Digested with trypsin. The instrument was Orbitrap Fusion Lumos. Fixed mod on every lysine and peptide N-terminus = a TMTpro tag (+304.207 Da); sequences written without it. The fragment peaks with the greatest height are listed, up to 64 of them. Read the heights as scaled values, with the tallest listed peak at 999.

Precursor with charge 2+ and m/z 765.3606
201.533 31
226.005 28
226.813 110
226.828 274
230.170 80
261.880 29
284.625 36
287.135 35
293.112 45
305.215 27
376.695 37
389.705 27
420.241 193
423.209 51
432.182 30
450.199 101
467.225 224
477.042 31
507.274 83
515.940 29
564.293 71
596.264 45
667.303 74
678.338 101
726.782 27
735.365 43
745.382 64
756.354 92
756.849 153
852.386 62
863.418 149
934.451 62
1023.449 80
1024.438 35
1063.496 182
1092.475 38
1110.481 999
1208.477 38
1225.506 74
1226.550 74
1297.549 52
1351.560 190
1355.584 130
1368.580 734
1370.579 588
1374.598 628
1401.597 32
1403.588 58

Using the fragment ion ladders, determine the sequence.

The neutral mass of the precursor (m/z 765.3606, 2+) is 1528.707 Da.

y ladder, read from the C-terminal end, beginning with water plus a proton (19.018):
y? 467.225: +448.207 = a gap (residues unknown)
y? 596.264: +129.039 = E
y? 667.303: +71.039 = A
y? 852.386: +185.083 = possibly A + N, or G + Q
y? 1023.449: +171.063 = possibly G + N
y? 1110.481: +87.032 = S
Difference between MH+ and the last y ion: 419.23 = D with the terminal +304.21

b series | from N-terminus | start H+ (1.007):
b1 420.241: +419.234 = D with the terminal +304.21
b2 507.274: +87.033 = S
b3 564.293: +57.019 = G
b4 678.338: +114.045 = N
b5 735.365: +57.027 = G
b6 863.418: +128.053 = Q
b7 934.451: +71.033 = A
b8 1063.496: +129.045 = E
b9 1226.550: +163.054 = Y
From the end of the b ladder to the whole peptide (MH+, less water): 285.15 = possibly E + R, or V + W

From these steps alone: DSGNGQAEY[285.15 Da].

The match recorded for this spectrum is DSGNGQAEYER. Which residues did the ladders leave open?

285.15 = ER (calculated 285.144)
Its calculated mass is 1528.708 Da, and the precursor gives 1528.707.

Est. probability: 0.99
Matched peaks: y2-NH3+ = 287.135 | internal EY = 293.112 | intact tag = 305.215 | b1+ = 420.241 | y3-NH3+ = 450.199 | y3+ = 467.225 | b2+ = 507.274 | b3+ = 564.293 | y4+ = 596.264 | y5+ = 667.303 | b4+ = 678.338 | b5+ = 735.365 | precursor-H2O++ = 756.354 | precursor-NH3++ = 756.849 | y7+ = 852.386 | b6+ = 863.418 | b7+ = 934.451 | y9+ = 1023.449 | b8+ = 1063.496 | y10-H2O+ = 1092.475 | y10+ = 1110.481 | b9+ = 1226.550